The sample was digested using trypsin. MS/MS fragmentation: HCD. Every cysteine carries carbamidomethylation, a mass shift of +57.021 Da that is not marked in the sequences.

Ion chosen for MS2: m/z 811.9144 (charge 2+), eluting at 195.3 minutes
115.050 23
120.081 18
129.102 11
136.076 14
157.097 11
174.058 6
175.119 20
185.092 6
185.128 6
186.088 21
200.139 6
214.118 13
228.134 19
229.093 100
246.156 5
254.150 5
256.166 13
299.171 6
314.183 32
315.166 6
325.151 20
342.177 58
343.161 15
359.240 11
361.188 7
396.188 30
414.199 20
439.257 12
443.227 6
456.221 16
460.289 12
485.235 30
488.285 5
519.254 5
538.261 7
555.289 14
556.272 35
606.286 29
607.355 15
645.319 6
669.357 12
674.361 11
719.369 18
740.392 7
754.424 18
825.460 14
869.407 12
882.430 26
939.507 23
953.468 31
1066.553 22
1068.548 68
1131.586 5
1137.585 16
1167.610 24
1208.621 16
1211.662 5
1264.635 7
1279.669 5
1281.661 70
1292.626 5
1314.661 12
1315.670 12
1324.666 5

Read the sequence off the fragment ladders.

The precursor sits at m/z 811.9144 with charge 2+, so the neutral mass is 1621.814 Da.

y ladder, starting at 19.018 for water plus a proton, read from the C-terminus:
y1 175.119: +156.101 = R
y2 246.156: +71.037 = A
y3 359.240: +113.084 = L/I
y4 460.289: +101.049 = T
y5 607.355: +147.066 = F
y6 754.424: +147.069 = F
y7 825.460: +71.036 = A
y8 939.507: +114.047 = N
y9 1068.548: +129.041 = E
y10 1167.610: +99.062 = V
y11 1281.661: +114.051 = N
Remaining mass between the last y ion and MH+: 341.16 = an open gap

b series, N-terminal end first, starting from the mass of a proton (1.007):
b(n) 115.050: +114.043 = maybe N, or G + G
b(n) 229.093: +114.043 = N
b(n) 342.177: +113.084 = L/I
b(n) 456.221: +114.044 = N
b(n) 555.289: +99.068 = V
b(n) 869.407: +314.118 = tentatively Q + W, order unknown

These singly charged ions give only part of the sequence: {114.043}NLNVENAFFTLAR. I and L are not distinguished.

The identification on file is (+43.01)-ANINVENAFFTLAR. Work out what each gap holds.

- (+43.01)-A: calculated 114.043, observed 114.043
The peptide's calculated mass is 1621.821 Da.

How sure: 90%
Peak annotations: b1 115.05 | imm. F 120.08 | y1 175.12 | int. LA 185.13 | int. NA 186.09 | int. NI-CO 200.14 | int. NV 214.12 | int. NI 228.13 | b2 229.09 | y2 246.16 | a3 314.18 | b3-NH3 325.15 | b3 342.18 | int. NVE 343.16 | y3 359.24 | int. VENA 414.20 | b4 456.22 | y4 460.29 | b5-NH3 538.26 | b5 555.29 | y5 607.36 | y6 754.42 | y7 825.46 | b8 869.41 | y8 939.51 | y9 1068.55 | y10 1167.61 | y11-NH3 1264.64 | y11 1281.66